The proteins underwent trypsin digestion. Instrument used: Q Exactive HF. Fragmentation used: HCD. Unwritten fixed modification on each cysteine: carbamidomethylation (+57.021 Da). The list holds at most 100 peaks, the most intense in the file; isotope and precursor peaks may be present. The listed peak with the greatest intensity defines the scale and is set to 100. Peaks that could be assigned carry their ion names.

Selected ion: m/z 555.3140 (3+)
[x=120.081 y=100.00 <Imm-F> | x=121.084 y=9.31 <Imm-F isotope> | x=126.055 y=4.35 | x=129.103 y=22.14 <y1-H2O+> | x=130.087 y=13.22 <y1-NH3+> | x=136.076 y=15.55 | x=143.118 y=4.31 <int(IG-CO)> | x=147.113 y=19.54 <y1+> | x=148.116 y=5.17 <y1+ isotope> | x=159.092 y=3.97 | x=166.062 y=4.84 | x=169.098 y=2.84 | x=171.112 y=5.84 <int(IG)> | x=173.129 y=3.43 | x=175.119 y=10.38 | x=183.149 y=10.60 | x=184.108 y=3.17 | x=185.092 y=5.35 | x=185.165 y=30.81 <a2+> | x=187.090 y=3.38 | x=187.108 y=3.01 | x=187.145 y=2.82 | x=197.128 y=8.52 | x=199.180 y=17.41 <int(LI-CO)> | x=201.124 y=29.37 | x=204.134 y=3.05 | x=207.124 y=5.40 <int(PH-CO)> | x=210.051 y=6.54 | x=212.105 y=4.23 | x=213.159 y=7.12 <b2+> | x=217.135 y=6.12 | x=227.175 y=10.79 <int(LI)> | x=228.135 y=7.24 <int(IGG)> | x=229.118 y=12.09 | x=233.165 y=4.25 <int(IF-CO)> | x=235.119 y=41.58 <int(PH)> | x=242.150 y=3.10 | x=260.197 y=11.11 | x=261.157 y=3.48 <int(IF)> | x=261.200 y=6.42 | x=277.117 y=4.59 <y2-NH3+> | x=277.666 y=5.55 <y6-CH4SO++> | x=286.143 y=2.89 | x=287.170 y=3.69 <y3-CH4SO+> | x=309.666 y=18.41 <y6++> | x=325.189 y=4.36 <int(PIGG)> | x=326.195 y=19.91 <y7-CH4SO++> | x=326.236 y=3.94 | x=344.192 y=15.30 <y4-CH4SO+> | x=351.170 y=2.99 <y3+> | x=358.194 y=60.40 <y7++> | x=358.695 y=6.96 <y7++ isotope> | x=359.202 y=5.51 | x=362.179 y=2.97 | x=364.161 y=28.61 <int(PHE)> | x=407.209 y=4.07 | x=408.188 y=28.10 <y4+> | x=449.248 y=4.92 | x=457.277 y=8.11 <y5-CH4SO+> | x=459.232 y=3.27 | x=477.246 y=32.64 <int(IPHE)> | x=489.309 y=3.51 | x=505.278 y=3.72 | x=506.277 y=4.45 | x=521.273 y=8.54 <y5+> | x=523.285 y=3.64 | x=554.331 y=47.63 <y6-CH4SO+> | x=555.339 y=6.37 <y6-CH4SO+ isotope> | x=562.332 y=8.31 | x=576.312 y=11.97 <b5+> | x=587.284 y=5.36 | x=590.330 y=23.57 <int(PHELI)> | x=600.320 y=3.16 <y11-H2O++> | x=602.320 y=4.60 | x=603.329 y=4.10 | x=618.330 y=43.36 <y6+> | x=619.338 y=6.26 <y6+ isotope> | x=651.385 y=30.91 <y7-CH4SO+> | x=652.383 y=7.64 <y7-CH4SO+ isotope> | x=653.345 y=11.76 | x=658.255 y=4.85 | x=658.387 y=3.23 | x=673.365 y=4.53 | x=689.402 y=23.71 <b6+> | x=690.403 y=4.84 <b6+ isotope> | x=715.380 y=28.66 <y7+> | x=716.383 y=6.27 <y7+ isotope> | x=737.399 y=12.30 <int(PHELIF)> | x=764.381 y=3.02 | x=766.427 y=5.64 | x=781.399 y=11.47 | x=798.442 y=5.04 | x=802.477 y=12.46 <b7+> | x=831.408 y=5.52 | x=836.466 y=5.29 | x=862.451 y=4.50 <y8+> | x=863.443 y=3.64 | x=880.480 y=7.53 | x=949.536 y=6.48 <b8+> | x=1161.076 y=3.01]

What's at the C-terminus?
K = lysine.

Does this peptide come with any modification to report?
Yes. On the peptide: oxidation on M14.

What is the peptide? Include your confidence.
- VIPHELIFPPIGGM[+15.9949]K | 99%

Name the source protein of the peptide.
Major sperm protein (CELE_F42A9.7, Q95ZT8, Caenorhabditis elegans), residues 158 to 172.

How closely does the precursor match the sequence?
Computed m/z 555.3129, giving +2.1 ppm error.

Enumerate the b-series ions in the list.
b2, b5, b6, b7 and b8.

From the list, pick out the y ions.
y1, y3, y4, y5, y6, y7 and y8.